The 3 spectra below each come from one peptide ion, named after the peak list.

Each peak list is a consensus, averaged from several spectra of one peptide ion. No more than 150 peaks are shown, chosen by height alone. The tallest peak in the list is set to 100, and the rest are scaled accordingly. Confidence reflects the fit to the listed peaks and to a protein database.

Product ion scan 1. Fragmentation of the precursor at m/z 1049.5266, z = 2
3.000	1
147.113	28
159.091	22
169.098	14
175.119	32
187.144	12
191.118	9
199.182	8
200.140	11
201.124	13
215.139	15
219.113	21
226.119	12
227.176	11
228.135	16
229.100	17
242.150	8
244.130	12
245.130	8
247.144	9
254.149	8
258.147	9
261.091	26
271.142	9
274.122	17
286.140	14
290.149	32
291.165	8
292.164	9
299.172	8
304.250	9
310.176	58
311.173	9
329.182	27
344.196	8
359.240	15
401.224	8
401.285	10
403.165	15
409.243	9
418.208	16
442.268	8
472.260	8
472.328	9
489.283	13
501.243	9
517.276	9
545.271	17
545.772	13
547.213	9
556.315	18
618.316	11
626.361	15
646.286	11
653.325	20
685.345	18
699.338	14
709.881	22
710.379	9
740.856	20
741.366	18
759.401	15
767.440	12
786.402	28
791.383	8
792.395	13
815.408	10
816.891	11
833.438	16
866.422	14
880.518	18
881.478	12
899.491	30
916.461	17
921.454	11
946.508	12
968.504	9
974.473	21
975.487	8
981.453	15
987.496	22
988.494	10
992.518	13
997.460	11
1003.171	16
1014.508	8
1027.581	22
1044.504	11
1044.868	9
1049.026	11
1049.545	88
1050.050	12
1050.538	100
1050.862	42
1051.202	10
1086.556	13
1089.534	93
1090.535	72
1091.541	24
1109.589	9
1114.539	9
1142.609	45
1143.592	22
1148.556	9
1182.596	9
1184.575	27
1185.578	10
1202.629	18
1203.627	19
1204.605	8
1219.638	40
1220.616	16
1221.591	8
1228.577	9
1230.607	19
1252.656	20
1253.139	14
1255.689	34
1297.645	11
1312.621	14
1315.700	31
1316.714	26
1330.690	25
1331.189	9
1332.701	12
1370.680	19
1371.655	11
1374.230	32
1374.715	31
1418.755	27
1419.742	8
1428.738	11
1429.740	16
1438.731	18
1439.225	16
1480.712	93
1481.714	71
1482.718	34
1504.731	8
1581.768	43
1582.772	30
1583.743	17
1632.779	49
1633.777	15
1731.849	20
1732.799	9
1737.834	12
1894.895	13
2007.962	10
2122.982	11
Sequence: AFAAGVTPAQC[+57.0215]FEML[+31.9898]ALIR (very high, 99%)
Peak labels: 175.119 = y1 | 191.118 = a2 | 219.113 = b2 | 290.149 = b3 | 401.285 = y3 | 418.208 = b5 | 472.328 = y4 | 489.283 = a6 | 517.276 = b6 | 618.316 = b7 | 740.856 = y12++ | 741.366 = y12++ 13C | 786.402 = b9 | 791.383 = y13++ | 1184.575 = y9 | 1185.578 = y9 13C | 1221.591 = b12 | 1312.621 = y10 | 1480.712 = y12 | 1481.714 = y12 13C | 1482.718 = y12 13C2 | 1581.768 = y13 | 1582.772 = y13 13C | 1737.834 = y15

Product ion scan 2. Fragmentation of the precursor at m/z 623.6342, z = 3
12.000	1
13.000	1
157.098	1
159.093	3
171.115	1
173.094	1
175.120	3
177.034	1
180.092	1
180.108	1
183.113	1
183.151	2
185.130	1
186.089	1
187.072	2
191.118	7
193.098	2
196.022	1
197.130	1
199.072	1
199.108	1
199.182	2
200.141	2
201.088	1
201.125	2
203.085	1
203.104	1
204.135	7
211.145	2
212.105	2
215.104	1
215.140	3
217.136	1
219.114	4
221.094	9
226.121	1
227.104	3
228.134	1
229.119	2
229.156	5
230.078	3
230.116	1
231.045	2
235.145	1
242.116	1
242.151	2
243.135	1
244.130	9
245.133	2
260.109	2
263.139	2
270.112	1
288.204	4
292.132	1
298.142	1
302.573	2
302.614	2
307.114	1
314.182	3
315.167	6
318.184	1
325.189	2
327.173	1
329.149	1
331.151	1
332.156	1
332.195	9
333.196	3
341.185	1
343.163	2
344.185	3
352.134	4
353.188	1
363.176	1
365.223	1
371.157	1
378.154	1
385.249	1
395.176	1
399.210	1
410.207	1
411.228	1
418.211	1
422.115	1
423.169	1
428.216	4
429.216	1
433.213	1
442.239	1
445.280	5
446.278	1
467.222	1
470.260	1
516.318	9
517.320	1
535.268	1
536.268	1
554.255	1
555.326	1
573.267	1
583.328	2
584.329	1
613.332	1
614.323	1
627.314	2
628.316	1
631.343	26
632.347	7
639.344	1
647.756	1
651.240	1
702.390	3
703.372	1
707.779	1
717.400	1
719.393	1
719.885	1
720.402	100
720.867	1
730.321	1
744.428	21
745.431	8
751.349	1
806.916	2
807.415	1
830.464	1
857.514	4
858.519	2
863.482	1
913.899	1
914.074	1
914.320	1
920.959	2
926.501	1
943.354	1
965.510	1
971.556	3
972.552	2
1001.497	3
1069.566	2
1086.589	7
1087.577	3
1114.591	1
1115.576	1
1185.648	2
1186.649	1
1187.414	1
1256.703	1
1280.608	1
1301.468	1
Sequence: YGM[+15.9949]AACAVDNLIDALQGK (very high, 99%)
Peak labels: 193.098 = a2 | 203.085 = b2-H2O | 204.135 = y2 | 221.094 = b2 | 314.182 = y3-H2O | 315.167 = y3-NH3 | 329.149 = internal VDN | 332.195 = y3 | 333.196 = y3 13C | 343.163 = internal DNL | 428.216 = internal DALQ | 429.216 = internal DALQ 13C | 442.239 = internal VDNL | 445.280 = y4 | 446.278 = y4 13C | 516.318 = y5 | 517.320 = y5 13C | 613.332 = y6-H2O | 614.323 = y6-NH3 | 631.343 = y6 | 632.347 = y6 13C | 744.428 = y7 | 745.431 = y7 13C | 857.514 = y8 | 858.519 = y8 13C | 971.556 = y9 | 972.552 = y9 13C | 1069.566 = y10-NH3 | 1086.589 = y10 | 1087.577 = y10 13C | 1185.648 = y11 | 1186.649 = y11 13C | 1256.703 = y12

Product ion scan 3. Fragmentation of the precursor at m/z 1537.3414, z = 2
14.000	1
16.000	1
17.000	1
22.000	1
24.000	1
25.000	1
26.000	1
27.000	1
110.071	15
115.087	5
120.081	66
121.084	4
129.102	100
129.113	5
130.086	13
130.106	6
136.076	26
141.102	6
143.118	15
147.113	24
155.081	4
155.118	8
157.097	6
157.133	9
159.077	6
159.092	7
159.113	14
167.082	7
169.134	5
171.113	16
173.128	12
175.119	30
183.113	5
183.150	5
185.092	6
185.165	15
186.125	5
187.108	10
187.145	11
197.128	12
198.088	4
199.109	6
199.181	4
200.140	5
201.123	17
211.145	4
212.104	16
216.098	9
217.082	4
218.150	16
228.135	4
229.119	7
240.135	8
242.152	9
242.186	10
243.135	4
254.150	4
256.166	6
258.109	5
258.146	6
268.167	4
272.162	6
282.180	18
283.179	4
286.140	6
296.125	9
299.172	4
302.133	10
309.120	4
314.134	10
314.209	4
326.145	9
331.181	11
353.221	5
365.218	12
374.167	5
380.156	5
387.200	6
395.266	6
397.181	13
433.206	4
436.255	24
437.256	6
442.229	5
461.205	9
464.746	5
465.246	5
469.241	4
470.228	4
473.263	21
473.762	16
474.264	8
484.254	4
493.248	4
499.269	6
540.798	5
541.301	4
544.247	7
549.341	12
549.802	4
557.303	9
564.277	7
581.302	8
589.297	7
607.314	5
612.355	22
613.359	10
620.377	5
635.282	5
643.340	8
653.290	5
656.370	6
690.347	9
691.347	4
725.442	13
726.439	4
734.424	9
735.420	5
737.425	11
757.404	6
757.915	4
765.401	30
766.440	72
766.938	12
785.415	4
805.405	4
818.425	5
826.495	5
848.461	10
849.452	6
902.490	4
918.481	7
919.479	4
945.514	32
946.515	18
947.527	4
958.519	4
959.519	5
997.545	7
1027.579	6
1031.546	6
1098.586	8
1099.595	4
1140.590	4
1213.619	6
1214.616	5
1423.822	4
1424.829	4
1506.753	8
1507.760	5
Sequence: KMAPALLTGNTIVIKP[+15.9949]SEFTPNNAIAFAK (very high, 98%)
Peak labels: 120.081 = Imm-F | 121.084 = Imm-F 13C | 129.102 = y1-H2O | 130.086 = y1-NH3 | 130.106 = y1-H2O 13C | 147.113 = y1 | 200.140 = y2-H2O | 201.123 = y2-NH3 | 218.150 = y2 | 240.135 = internal APA | 254.150 = internal LTG-H2O | 256.166 = internal AIA | 272.162 = internal LTG | 282.180 = internal PAL | 283.179 = internal PAL 13C | 299.172 = internal NAI | 314.209 = internal TIV | 326.145 = internal PNN | 331.181 = b3 | 353.221 = internal APAL | 365.218 = y3 | 374.167 = internal TGNT | 395.266 = internal PALL | 397.181 = internal PNNA | 436.255 = y4 | 437.256 = y4 13C | 499.269 = b5 | 549.341 = y5 | 581.302 = internal PNNAIA | 612.355 = b6 | 613.359 = b6 13C | 620.377 = y6 | 725.442 = b7 | 726.439 = b7 13C | 734.424 = y7 | 735.420 = y7 13C | 826.495 = b8 | 848.461 = y8 | 849.452 = y8 13C | 945.514 = y9 | 946.515 = y9 13C | 947.527 = y9 13C2 | 997.545 = b10 | 1098.586 = b11 | 1099.595 = b11 13C | 1423.822 = b14 | 1424.829 = b14 13C

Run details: Sample from Escherichia coli. Tandem mass spectra were obtained by HCD.